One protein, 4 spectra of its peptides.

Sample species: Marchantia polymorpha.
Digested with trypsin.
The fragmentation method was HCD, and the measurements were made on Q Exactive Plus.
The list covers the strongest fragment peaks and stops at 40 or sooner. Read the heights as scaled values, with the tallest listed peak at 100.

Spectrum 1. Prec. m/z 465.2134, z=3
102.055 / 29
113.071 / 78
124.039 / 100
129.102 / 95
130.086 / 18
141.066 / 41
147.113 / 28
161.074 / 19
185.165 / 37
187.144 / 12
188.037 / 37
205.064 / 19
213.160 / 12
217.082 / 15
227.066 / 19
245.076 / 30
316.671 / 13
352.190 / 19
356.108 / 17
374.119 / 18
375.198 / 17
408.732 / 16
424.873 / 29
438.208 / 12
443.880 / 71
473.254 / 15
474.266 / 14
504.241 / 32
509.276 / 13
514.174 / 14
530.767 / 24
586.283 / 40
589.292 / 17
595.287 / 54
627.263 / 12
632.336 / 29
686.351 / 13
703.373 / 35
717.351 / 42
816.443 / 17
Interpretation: GM[Oxidation]EDELAKENNK, probability 0.99
Annotation:
- E immonium, 102.055
- y1-H2O, 129.102
- y1-NH3, 130.086
- b2-CH4SO, 141.066
- y1, 147.113
- b2, 205.064
- y5++, 316.671
- y6++, 352.190
- int(EDE-H2O), 356.108
- int(EDE), 374.119
- y3, 375.198
- y7++, 408.732
- precursor-CH4SO+++, 443.880
- y8++, 473.254
- y4, 504.241
- b5-CH4SO, 514.174
- y9++, 530.767
- y10-H2O++, 586.283
- y10++, 595.287
- b6-CH4SO, 627.263
- y5, 632.336
- y6-NH3, 686.351
- y6, 703.373

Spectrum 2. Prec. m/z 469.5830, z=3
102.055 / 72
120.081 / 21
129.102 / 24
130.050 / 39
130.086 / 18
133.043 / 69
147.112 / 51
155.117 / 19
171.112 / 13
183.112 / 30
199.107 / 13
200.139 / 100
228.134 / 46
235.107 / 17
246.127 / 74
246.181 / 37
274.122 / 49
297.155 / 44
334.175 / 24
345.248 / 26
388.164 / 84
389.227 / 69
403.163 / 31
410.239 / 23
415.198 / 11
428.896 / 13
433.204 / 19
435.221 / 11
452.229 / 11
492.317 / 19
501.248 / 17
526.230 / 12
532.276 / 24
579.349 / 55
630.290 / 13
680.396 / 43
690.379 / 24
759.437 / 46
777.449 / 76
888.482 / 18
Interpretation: NLC[Carbamidomethyl]LEPTSFVVK, probability 0.99
Annotation:
- E immonium, 102.055
- F immonium, 120.081
- y1-H2O, 129.102
- y1-NH3, 130.086
- C(cam) immonium, 133.043
- y1, 147.112
- int(PT-CO), 171.112
- int(PT), 199.107
- a2, 200.139
- b2, 228.134
- int(SF), 235.107
- int(LC[Carbamidomethyl]-CO), 246.127
- y2, 246.181
- int(LC[Carbamidomethyl]), 274.122
- int(SFV), 334.175
- y3, 345.248
- b3, 388.164
- y7++, 389.227
- int(C[Carbamidomethyl]LE), 403.163
- int(PTSF), 433.204
- int(TSFV), 435.221
- y4, 492.317
- b4, 501.248
- int(PTSFV), 532.276
- y5, 579.349
- b5, 630.290
- y6, 680.396
- y7-H2O, 759.437
- y7, 777.449
- y8-H2O, 888.482

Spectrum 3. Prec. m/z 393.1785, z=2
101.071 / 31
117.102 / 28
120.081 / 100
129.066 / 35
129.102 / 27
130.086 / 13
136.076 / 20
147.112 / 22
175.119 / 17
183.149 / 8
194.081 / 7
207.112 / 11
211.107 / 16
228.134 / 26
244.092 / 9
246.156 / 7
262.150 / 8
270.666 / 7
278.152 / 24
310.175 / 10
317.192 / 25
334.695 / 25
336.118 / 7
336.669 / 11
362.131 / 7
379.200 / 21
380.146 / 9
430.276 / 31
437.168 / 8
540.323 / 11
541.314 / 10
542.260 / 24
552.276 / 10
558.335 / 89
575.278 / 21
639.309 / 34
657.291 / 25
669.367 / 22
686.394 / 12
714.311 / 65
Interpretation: AGDYTMK, probability 0.99
Annotation:
- a2, 101.071
- b2, 129.066
- y1-H2O, 129.102
- y1-NH3, 130.086
- Y immonium, 136.076
- y1, 147.112
- b3, 244.092
- y2, 278.152
- int(GDY), 336.118
- int(DYT-H2O), 362.131
- y3, 379.200
- int(DYT), 380.146
- int(GDYT), 437.168
- y4, 542.260
- y5, 657.291
- y6, 714.311
Looks chimeric with: VQQIAAR (2+), giving y1 175.119, b2 228.134, y2 246.156, y3 317.192, y4 430.276, y5 558.335, y6 686.394

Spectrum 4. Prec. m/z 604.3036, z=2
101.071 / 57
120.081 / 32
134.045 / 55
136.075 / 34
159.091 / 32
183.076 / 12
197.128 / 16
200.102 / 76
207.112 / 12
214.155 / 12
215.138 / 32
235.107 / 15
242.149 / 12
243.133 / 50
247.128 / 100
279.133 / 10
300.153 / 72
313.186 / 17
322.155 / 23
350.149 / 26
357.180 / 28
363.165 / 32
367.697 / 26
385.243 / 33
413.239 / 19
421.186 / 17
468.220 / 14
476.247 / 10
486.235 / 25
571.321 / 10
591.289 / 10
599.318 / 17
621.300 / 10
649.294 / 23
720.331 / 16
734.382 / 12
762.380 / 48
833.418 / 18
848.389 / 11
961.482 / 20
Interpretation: IEGIWYAQLD, probability 0.99
Annotation:
- Q immonium, 101.071
- y1, 134.045
- Y immonium, 136.075
- W immonium, 159.091
- int(AQ), 200.102
- int(YA-CO), 207.112
- int(QL-CO), 214.155
- a2, 215.138
- int(YA), 235.107
- int(QL), 242.149
- b2, 243.133
- y2, 247.128
- b3, 300.153
- int(AQL), 313.186
- int(WY-CO), 322.155
- int(WY), 350.149
- y3-H2O, 357.180
- int(YAQ), 363.165
- a4, 385.243
- b4, 413.239
- int(WYA), 421.186
- int(YAQL), 476.247
- int(EGIW), 486.235
- a5, 571.321
- b5, 599.318
- a6, 734.382
- b6, 762.380
- b7, 833.418
- b8, 961.482

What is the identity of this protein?
33 kDa subunit of oxygen evolving system of photosystem II (AXG93_4295s1910, A0A176WD99).

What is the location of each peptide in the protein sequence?
AGDYTMK (125-131), NLCLEPTSFVVK (132-143), GMEDELAKENNK (262-273), IEGIWYAQLD (320-329).

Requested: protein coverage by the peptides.
In residues: 41 of 329, or 12%.